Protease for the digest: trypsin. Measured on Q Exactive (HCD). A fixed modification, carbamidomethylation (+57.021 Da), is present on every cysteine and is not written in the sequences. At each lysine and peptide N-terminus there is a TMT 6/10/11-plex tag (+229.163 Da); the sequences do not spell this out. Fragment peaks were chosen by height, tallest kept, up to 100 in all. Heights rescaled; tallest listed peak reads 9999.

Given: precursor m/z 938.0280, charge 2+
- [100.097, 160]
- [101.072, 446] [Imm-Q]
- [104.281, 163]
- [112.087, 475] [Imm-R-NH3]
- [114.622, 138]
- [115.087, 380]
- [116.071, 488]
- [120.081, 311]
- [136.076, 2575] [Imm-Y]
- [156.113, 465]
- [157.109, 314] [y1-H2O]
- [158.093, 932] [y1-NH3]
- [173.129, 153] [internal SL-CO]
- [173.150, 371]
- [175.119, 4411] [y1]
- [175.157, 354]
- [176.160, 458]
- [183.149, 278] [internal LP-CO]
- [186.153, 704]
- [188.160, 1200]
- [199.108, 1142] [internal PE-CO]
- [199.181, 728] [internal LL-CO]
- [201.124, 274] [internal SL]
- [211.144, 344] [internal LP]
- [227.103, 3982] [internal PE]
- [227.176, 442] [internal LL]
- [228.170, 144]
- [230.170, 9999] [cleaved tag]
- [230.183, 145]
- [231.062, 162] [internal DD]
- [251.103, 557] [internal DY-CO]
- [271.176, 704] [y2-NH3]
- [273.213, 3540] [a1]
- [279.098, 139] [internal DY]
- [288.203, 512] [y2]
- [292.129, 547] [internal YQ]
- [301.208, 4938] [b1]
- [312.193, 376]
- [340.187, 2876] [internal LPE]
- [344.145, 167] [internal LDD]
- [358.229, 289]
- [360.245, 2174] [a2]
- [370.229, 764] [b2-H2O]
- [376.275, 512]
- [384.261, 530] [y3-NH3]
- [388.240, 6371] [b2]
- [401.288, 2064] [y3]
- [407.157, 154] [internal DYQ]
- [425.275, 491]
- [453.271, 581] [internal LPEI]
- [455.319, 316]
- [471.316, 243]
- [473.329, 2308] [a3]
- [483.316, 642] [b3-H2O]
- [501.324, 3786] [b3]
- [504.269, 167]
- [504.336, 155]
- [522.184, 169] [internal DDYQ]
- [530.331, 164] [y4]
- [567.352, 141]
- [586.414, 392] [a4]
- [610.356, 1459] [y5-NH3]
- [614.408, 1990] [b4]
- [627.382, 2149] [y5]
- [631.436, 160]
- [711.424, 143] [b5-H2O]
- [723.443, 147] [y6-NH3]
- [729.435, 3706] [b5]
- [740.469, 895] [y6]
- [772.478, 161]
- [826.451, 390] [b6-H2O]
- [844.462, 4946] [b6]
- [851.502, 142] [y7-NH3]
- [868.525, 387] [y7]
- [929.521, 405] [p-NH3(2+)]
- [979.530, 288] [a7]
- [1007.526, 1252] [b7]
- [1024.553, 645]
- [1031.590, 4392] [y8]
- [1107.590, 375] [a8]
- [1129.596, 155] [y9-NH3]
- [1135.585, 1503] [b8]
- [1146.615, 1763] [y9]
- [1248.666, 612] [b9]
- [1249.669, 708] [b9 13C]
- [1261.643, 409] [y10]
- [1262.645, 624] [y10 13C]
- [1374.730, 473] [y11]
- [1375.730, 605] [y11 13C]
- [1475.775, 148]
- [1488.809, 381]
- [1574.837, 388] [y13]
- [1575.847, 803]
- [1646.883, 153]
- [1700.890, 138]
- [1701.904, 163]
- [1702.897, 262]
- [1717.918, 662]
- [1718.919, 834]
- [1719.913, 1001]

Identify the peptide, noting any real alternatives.
ASLLDDYQLPEILR
Probability: 0.99
Other contenders: nothing close

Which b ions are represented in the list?
b1, b2, b3, b4, b5, b6, b7, b8 and b9.

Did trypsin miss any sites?
No.

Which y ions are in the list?
y1, y2, y3, y4, y5, y6, y7, y8, y9, y10, y11 and y13.

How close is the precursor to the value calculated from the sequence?
We calculate m/z 938.0249, so the error is +3.3 ppm.